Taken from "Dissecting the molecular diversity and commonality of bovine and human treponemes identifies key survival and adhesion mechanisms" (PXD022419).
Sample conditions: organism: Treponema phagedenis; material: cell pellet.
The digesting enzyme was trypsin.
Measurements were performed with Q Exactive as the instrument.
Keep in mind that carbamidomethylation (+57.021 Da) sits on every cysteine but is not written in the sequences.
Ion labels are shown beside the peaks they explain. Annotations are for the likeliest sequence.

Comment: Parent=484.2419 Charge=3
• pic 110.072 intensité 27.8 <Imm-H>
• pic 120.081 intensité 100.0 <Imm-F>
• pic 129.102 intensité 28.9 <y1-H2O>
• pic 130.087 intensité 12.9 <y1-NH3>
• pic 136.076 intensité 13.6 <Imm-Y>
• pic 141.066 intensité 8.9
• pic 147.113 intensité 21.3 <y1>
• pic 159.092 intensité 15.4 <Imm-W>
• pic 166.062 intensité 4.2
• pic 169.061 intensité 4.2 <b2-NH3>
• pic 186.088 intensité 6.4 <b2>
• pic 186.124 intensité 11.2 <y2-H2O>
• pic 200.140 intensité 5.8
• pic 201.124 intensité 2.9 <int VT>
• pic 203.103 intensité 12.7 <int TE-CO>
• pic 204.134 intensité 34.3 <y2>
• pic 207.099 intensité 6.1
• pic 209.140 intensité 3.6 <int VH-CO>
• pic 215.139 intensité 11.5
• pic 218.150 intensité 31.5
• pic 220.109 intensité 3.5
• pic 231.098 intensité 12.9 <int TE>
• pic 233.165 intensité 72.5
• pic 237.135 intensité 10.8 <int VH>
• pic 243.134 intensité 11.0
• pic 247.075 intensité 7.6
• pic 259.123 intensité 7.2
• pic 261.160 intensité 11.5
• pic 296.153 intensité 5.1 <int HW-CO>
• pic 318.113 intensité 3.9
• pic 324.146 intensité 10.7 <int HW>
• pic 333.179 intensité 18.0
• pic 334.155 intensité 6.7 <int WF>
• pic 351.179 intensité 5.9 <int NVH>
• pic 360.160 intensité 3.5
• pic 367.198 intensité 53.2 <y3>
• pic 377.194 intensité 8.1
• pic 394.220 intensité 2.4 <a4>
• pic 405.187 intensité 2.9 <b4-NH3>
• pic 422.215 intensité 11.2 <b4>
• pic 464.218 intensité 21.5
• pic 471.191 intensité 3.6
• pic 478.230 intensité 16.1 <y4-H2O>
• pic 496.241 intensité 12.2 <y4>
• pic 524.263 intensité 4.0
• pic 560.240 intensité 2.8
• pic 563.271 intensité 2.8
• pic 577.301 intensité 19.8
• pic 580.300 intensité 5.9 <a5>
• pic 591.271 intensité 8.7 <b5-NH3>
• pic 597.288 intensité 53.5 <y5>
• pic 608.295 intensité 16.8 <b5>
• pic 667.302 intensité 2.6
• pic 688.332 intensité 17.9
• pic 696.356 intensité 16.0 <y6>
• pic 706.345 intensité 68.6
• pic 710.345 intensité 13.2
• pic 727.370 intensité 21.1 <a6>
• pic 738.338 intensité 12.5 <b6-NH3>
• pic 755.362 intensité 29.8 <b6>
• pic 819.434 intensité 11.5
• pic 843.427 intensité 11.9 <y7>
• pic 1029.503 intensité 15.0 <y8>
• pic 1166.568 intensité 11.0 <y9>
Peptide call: ANVHWFVTEYGK - 99%
Modifications: none; Monoisotopic mass: 1449.7041 Da; Error: -0.2 ppm; Backbone bonds with an ion: 10 of 11; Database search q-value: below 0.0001; Precursor neutral mass: 1449.704 Da
Likely co-fragmented peptide: FIEIMDAK (2+), giving y2 at 218.150 | b2 at 261.160 | y3 at 333.179 | y4 at 464.218 | y5 at 577.301 | y6 at 706.345 | y7 at 819.434